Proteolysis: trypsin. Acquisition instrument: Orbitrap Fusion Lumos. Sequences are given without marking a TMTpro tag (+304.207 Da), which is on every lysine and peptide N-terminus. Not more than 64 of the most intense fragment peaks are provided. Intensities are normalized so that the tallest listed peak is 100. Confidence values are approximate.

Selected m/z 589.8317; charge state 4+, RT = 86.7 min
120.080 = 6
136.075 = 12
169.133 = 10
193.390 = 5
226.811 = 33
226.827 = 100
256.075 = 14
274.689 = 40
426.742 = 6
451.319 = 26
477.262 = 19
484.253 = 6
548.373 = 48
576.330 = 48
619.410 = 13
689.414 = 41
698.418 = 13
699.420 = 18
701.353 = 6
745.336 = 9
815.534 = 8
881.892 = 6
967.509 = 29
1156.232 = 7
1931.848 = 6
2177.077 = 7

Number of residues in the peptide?
Length: 16 residues.

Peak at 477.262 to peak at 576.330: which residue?
Taking the difference yields 99.068, in agreement with valine (V), residue mass 99.068.

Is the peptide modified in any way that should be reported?
No, nothing to report.

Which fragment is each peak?
Imm-F (120.08), Imm-Y (136.08), y(2)²⁺ (274.69), y(1) (451.32), b(2) (477.26), y(2) (548.37), b(3) (576.33), y(3) (619.41), b(4) (689.41), y(5) (815.53), b(6) (967.51)

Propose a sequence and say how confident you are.
GDVIYDIEQGFPVAPK, probability 0.99

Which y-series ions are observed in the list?
y1, y2, y3 and y5.